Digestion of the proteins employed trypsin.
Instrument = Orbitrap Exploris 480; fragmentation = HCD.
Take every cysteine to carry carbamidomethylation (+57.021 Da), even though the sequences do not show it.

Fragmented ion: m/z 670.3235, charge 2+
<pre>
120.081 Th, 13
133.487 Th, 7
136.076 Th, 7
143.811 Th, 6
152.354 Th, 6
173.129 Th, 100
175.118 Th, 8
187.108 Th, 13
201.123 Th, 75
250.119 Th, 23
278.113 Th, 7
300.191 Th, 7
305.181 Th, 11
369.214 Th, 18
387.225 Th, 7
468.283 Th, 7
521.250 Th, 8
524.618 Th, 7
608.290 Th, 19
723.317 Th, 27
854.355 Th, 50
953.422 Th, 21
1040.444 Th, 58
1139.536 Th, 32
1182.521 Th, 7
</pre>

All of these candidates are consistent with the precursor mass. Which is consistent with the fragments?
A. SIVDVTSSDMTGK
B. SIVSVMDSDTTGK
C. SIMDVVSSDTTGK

B
Ion types: b and y; matched: 5 for A, 11 for B and 5 for C.

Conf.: 0.99
Annotation:
m/z 173.129: a2
m/z 187.108: y2-NH3
m/z 201.123: b2
m/z 300.191: b3
m/z 305.181: y3
m/z 369.214: b4-H2O
m/z 387.225: b4
m/z 468.283: b5-H2O
m/z 521.250: y5
m/z 608.290: y6
m/z 723.317: y7
m/z 854.355: y8
m/z 953.422: y9
m/z 1040.444: y10
m/z 1139.536: y11